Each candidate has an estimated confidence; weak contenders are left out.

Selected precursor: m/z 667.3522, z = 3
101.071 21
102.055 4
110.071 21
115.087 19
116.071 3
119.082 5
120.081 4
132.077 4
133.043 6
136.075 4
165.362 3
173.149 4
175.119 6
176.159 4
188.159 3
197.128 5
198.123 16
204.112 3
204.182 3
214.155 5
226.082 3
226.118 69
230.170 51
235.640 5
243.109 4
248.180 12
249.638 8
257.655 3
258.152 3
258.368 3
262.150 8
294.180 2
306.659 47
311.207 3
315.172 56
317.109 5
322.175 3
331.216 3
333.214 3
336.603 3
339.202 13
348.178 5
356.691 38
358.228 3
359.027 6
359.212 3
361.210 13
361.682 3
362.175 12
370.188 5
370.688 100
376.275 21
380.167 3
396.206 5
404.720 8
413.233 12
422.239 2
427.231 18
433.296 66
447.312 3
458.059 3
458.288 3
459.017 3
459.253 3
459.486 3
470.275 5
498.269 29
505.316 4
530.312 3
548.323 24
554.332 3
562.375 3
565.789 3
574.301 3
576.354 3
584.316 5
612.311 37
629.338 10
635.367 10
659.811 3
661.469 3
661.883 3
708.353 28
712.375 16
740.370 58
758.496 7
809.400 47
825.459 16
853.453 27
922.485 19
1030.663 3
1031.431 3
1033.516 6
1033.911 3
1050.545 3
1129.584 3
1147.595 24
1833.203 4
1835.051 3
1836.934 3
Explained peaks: 101.071 (immonium Q), 110.071 (immonium H), 133.043 (immonium C(cam)), 198.123 (int(PQ-CO)), 226.118 (int(PQ)), 230.170 (cleaved tag), 243.109 (int(NQ)), 249.638 (b2++), 306.659 (b3++), 333.214 (a1), 339.202 (int(QIP)), 361.210 (b1), 361.682 (b4-H2O++), 362.175 (b4-NH3++), 370.688 (b4++), 376.275 (y1), 380.167 (int(HNQ)), 427.231 (b5++), 433.296 (y2), 470.275 (a2), 498.269 (b2), 530.312 (y3-H2O), 548.323 (y3), 565.789 (y8-NH3++), 574.301 (y8++), 584.316 (a3), 612.311 (b3), 708.353 (y4), 712.375 (a4), 740.370 (b4), 809.400 (y5), 825.459 (a5), 853.453 (b5), 922.485 (y6), 1033.516 (y7-NH3), 1050.545 (y7), 1129.584 (y8-H2O), 1147.595 (y8)
Rank 1: [TMT6plex]-MHNQIPQITC[Carbamidomethyl]DGK[TMT6plex]
P(correct): 99%
Other possibilities: none in contention
Modified residues: a TMT 6/10/11-plex tag on the N-terminus, carbamidomethylation on C10 and a TMT 6/10/11-plex tag on K13
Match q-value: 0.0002
Observed mass: 1999.035 Da
Order not fixed by the main ion series: none

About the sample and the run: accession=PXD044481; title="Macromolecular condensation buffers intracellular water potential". Biological source: Mus musculus. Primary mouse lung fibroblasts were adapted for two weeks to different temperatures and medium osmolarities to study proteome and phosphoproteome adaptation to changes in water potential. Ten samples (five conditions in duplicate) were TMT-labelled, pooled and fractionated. Recorded for this sample: material: primary lung fibroblasts; tmt channels: control, hypoosmotic, hyperosmotic, low temperature, high temperature (duplicates) mixed in one run. The protease here was trypsin. Fragment spectra were generated by HCD and measured on Q Exactive.